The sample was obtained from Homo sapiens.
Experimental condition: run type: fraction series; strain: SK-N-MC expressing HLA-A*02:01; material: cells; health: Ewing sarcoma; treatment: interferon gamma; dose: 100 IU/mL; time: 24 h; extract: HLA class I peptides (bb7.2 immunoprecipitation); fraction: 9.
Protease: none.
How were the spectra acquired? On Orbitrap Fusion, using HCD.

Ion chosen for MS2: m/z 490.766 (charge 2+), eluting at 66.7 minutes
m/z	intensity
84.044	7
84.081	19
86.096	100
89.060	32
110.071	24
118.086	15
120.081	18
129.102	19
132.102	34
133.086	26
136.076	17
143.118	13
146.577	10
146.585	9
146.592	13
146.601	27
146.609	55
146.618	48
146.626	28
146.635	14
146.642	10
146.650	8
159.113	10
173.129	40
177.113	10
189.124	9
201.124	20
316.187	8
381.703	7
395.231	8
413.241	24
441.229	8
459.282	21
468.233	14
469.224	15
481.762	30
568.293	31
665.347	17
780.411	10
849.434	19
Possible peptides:
- SLMHVPPSL (0.99)
Calculated monoisotopic mass: 979.5161 Da
Matched intensity: 47%
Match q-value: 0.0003
From protein: TIP41-like protein (TIPRL, O75663)
Species: Homo sapiens
Stretches of unproven order: S1-L2, M3-H4
Assignments:
ion	m/z
immonium L/I	86.10
immonium H	110.07
y1	132.10
a2	173.13
b2	201.12
y3	316.19
b7++	381.70
y4-H2O	395.23
y4	413.24
a4	441.23
b4	469.22
p-H2O++	481.76
b5	568.29
b6	665.35
y7	780.41
b8	849.43